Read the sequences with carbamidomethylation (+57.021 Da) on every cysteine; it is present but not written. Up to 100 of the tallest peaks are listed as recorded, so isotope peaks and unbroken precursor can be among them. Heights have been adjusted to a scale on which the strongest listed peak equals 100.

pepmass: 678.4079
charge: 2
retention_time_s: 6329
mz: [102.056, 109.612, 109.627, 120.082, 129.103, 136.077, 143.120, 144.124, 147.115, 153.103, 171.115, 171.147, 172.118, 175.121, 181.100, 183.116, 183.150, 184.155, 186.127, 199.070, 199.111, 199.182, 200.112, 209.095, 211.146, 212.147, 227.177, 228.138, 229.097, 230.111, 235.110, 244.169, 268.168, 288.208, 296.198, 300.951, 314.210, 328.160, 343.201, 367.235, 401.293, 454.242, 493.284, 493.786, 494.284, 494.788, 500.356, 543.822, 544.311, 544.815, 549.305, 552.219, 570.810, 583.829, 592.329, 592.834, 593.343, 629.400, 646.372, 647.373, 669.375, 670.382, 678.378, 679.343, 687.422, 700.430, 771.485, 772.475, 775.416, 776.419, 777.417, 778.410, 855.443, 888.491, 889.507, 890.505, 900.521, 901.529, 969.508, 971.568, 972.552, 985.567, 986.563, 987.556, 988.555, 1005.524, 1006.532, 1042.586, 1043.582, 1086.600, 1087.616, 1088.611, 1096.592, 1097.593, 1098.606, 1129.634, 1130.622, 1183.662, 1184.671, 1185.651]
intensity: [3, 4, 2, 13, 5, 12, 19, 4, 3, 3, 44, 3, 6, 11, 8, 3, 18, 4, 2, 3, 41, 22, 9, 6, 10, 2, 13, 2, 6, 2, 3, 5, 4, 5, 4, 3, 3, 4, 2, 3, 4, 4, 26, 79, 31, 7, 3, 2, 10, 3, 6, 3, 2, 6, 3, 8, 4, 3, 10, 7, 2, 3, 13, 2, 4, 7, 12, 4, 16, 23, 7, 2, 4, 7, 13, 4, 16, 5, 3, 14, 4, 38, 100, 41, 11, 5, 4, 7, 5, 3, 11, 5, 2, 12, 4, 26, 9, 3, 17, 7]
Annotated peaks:
102.056: E immonium
175.121: y1
199.182: a2
227.177: b2
288.208: y2
296.198: b3-H2O
314.210: b3
367.235: b4-H2O
401.293: y3
500.356: y4
629.400: y5
700.430: y6
771.485: y7
900.521: y8
901.529: y8+i
971.568: y9
1042.586: y10
1043.582: y10+i
1129.634: y11
Peptide matches:
* LLSAAEAAEVILR [99%]
Elemental formula: C60H106N16O19
Monoisotopic mass: 1354.7820 Da
Matched intensity: 16%
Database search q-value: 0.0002
Source protein: T-complex protein 1 subunit beta (CCT2, P78371)
Taxon: Homo sapiens
Stretches of unproven order: none

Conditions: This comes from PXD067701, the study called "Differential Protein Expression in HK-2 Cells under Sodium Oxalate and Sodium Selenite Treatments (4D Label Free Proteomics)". Sampled organism(s): Homo sapiens. The protease used was trypsin. The spectra come from Q Exactive, and fragmentation was by HCD.